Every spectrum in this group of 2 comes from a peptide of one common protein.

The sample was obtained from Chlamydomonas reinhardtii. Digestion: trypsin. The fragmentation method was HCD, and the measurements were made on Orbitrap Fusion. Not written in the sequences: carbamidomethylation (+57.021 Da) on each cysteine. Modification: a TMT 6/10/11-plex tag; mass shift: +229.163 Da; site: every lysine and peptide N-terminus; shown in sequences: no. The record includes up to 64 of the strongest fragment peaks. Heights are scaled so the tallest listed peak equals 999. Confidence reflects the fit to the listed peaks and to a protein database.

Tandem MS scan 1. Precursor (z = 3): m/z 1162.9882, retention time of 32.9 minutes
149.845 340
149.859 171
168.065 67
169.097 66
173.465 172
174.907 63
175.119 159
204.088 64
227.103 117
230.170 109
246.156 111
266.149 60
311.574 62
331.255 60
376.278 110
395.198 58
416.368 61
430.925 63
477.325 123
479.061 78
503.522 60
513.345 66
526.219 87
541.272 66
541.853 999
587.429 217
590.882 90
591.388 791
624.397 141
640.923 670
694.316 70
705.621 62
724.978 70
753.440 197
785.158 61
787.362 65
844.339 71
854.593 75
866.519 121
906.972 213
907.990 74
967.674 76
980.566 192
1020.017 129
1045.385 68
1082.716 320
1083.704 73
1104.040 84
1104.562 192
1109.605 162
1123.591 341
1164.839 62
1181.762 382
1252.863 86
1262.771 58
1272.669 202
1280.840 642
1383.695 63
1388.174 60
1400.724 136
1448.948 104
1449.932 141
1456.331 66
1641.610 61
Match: KPVALDVVPAPEPSDIQYENLEFTK (99%)
What each peak is: 376.278 = y1 | 477.325 = y2 | 624.397 = y3 | 753.440 = y4 | 866.519 = y5 | 980.566 = y6 | 1109.605 = y7 | 1272.669 = y8 | 1400.724 = y9 | 906.972 = y13^2 | 1020.017 = y15^2 | 587.429 = b1 | 854.593 = b4 | 967.674 = b5 | 1082.716 = b6 | 541.853 = b6^2 | 1181.762 = b7 | 591.388 = b7^2 | 1280.840 = b8 | 640.923 = b8^2 | 1448.948 = b10 | 724.978 = b10^2 | 1383.695 = y9-17 | 169.097 = internal PA | 227.103 = internal PE | 266.149 = internal PAP | 526.219 = internal PEPSD | 230.170 = cleaved tag

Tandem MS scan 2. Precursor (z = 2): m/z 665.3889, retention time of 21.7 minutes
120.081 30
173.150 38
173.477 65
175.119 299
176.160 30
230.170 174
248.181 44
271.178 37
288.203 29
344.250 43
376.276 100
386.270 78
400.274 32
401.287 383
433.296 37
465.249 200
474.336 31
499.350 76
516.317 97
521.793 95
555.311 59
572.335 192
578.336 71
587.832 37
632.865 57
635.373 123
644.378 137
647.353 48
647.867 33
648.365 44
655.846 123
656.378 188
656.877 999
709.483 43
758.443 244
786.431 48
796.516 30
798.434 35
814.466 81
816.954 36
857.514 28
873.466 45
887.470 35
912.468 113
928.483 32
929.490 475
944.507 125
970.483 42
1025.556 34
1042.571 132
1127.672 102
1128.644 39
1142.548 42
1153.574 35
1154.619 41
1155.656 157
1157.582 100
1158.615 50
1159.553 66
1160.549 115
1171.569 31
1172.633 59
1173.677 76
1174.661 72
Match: RADLEDLIR (99%)
What each peak is: 175.119 = y1 | 288.203 = y2 | 401.287 = y3 | 516.317 = y4 | 758.443 = y6 | 873.466 = y7 | 944.507 = y8 | 386.270 = b1 | 572.335 = b3 | 814.466 = b5 | 929.490 = b6 | 465.249 = b6^2 | 1042.571 = b7 | 521.793 = b7^2 | 1155.656 = b8 | 578.336 = b8^2 | 271.178 = y2-17 | 555.311 = b3-17 | 912.468 = b6-17 | 1025.556 = b7-17 | 656.378 = parent-18^2 | 656.877 = parent-17^2 | 230.170 = cleaved tag

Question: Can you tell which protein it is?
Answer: CSC1/OSCA1-like cytosolic domain-containing protein (CHLRE_12g533900v5, A0A2K3D4Z7).

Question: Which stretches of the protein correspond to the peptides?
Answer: RADLEDLIR (305-313), KPVALDVVPAPEPSDIQYENLEFTK (371-395).

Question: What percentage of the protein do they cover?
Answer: 34 out of 1028 residues (3%).